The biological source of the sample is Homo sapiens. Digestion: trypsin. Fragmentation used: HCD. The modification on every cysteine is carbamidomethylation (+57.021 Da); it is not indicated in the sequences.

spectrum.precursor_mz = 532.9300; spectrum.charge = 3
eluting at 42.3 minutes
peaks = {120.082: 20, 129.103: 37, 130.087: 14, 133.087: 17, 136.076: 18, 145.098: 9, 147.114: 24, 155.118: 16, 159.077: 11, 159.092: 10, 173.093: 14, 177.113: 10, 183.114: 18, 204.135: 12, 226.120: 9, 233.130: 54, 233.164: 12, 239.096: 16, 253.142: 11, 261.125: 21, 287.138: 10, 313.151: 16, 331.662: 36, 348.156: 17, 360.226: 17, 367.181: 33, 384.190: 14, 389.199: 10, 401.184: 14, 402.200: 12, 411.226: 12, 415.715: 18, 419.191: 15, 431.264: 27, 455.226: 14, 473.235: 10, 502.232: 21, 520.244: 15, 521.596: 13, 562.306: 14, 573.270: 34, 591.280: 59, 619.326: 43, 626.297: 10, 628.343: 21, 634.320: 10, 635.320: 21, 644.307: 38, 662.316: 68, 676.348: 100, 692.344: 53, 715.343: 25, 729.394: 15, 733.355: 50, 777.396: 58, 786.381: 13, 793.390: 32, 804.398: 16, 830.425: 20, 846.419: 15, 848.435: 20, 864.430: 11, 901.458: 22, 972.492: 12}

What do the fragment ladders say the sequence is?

The precursor ion (m/z 532.9300, charge 3+) has a neutral mass of 1595.768 Da.

y ions in order from the C-terminus, measured from water plus a proton (19.018):
y1 147.114: +128.096 = K
y3 360.226: +213.112 = a gap that may be G + R, or N + V (this step gives no order)
y4 431.264: +71.038 = A
y6 635.320: +204.056 = a gap that may be G + M(+15.99) (this step gives no order)
y7 692.344: +57.024 = G
y8 793.390: +101.046 = T
y9 864.430: +71.040 = A
Subtracting the last y ion from MH+: 732.35 = an unresolved gap

Reading from the N-terminal end, the b series starts at a proton (1.007):
b2 261.125: +260.118 = a gap that may be L/I + M(+15.99), or P + Y (this step gives no order)
b3 348.156: +87.031 = S
b4 419.191: +71.035 = A
b5 520.244: +101.053 = T
b6 591.280: +71.036 = A
b7 662.316: +71.036 = A
b8 733.355: +71.039 = A
b9 804.398: +71.043 = A

The steps fix <gap 260.118>SATAAAATG<gap 204.056>A<gap 213.112>K, where a mass stands for residues that they leave open.

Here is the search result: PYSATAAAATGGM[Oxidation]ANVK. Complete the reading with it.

PY accounts for the 260.118 gap (calc. 260.116).
GM[Oxidation] accounts for the 204.056 gap (calc. 204.057).
NV accounts for the 213.112 gap (calc. 213.111).
Total: 1595.761 Da calculated, 1595.768 Da from the precursor.

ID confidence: 0.99
Peak assignments:
y1: 147.114
y3: 360.226
y4: 431.264
y6: 635.320
y7: 692.344
y8: 793.390
y9: 864.430
b2: 261.125
b3: 348.156
b4: 419.191
b5: 520.244
b6: 591.280
b7: 662.316
b8: 733.355
b9: 804.398
y1-H2O: 129.103
y1-NH3: 130.087
y7-CH4SO: 628.343
y8-CH4SO: 729.394
y9-H2O: 846.419
b4-H2O: 401.184
b5-H2O: 502.232
b6-H2O: 573.270
b7-H2O: 644.307
b8-H2O: 715.343
b9-H2O: 786.381
a2: 233.130
a7: 634.320
int(AT-CO): 145.098
int(SA): 159.077
int(AT): 173.093
int(ATGG): 287.138
immonium Y: 136.076